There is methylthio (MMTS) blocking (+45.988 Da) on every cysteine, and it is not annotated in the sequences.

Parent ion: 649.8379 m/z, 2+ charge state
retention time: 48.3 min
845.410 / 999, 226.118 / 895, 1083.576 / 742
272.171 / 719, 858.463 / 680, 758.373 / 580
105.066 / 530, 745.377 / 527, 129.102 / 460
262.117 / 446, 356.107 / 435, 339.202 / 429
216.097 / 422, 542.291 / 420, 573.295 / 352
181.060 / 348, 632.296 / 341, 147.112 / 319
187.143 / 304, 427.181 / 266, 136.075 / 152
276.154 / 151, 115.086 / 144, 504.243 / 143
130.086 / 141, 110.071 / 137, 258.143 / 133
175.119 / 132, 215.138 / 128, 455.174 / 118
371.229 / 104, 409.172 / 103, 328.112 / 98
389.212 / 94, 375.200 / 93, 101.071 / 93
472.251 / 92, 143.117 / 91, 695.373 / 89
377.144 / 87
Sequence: SQPQIIQDNQK
Conf.: very strong
Competing matches: nothing close
Chemical formula: C54H91N17O20
Calculated mass: 1297.6626 Da
Intensity explained: 40%
Bond coverage: 7 of 10
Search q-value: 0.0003
Species: Saccharomyces cerevisiae
Explained peaks:
1083.576  y9
858.463  y7
745.377  y6
129.102  y1-H2O
339.202  int. PQI
216.097  b2
542.291  y9++
632.296  y5
147.112  y1
504.243  y4
130.086  y1-NH3
258.143  y2-NH3
389.212  y3
101.071  Imm-Q
695.373  int. PQIIQD

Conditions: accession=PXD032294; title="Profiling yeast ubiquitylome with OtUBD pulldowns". The analysed material came from Saccharomyces cerevisiae. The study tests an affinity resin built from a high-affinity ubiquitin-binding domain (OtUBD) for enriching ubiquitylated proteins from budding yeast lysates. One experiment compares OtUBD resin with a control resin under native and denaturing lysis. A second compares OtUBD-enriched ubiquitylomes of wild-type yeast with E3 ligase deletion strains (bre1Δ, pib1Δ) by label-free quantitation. Conditions of this sample: material: whole cell lysate, affinity pulldown eluate; medium: YPD; time: mid-exponential phase. The proteins had been digested by trypsin. MS/MS acquired on Q Exactive.